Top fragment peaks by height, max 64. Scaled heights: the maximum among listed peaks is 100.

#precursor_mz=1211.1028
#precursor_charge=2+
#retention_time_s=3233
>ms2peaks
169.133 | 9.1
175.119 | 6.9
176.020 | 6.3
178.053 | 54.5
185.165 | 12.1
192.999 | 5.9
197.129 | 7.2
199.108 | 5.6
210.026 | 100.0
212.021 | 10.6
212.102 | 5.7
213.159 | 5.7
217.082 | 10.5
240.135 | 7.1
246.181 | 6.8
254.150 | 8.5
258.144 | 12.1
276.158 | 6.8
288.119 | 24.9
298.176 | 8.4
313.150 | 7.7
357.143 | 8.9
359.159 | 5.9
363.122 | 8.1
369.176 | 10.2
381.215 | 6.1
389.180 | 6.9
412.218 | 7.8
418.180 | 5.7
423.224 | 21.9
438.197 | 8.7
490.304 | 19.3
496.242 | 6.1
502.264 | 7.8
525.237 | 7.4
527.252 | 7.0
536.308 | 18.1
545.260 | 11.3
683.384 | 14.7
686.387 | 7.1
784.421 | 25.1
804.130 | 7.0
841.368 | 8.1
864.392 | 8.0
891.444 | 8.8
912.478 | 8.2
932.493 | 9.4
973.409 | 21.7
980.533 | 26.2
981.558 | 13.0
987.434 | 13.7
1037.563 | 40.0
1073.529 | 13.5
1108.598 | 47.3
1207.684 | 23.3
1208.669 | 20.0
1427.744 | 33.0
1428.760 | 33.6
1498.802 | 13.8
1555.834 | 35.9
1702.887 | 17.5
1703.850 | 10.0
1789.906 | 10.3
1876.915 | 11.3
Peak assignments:
m/z 276.158: y2
m/z 423.224: y3
m/z 536.308: y4
m/z 683.384: y5
m/z 784.421: y6
m/z 980.533: y8
m/z 1037.563: y9
m/z 1108.598: y10
m/z 1207.684: y11
m/z 1427.744: y13
m/z 1498.802: y14
m/z 1555.834: y15
m/z 1702.887: y16
m/z 1789.906: y17
m/z 1876.915: y18
m/z 258.144: b3
m/z 545.260: b6
m/z 1073.529: y21-H2O++
m/z 240.135: b3-H2O
m/z 369.176: b4-H2O
m/z 527.252: b6-H2O
m/z 169.133: int(PV-CO)
m/z 197.129: int(PV)
m/z 217.082: int(SE)
m/z 254.150: int(GPV)
m/z 288.119: int(SEA)
m/z 298.176: int(PVT)
Peptide matches:
#1 AVSEASSSFGAGYVAGPVTFIFEK, 0.99
Modifications: none; Elemental formula: C112H165N25O35; Calculated mass: 2420.1900 Da; Cleavages seen: 16 of 23; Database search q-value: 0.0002; Precursor neutral mass: 2420.191 Da; Order taken from the database: A1-S3, E4-S6, G12-Y13, P17-V18, E23-K24

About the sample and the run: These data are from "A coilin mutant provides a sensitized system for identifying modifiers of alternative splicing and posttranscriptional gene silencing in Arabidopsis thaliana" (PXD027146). Taxonomy: Arabidopsis thaliana. Sample details: strain: Col-0; material: seedlings; time: 2 weeks old. Digest: trypsin. Setup: Q Exactive, HCD.